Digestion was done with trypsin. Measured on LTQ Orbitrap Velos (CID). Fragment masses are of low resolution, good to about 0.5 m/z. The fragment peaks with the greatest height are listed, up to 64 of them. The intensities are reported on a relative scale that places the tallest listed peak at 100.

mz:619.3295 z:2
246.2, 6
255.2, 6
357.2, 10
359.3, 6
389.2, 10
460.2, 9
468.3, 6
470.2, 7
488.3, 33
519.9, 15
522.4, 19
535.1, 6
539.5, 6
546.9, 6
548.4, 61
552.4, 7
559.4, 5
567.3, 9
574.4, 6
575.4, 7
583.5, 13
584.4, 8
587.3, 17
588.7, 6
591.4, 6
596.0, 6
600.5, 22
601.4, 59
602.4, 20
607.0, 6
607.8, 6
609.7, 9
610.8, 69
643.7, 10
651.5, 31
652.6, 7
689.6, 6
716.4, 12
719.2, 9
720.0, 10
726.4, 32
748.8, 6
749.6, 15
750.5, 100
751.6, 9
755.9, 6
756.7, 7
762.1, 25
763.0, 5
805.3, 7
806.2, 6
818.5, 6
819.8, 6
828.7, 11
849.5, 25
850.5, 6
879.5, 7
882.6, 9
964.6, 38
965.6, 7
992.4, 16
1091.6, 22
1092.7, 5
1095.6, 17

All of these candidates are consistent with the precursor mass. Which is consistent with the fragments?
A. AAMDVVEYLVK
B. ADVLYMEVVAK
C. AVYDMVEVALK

Choice A (AAMDVVEYLVK). Match counts for b and y ions: 17 for A, 2 for B and 3 for C.

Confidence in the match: confident, 99%
Peak identities: 359.3 = y3, 522.4 = y4, 651.5 = y5, 750.5 = y6, 849.5 = y7, 964.6 = y8, 1095.6 = y9, 548.4 = y9 2+, 389.2 = b4, 488.3 = b5, 587.3 = b6, 716.4 = b7, 879.5 = b8, 992.4 = b9, 1091.6 = b10, 470.2 = b5-H2O, 460.2 = a5, 559.4 = a6, 610.8 = prec-H2O 2+, 652.6 = y5 M+1, 751.6 = y6 M+1, 850.5 = y7 M+1, 965.6 = y8 M+1, 1092.7 = b10 M+1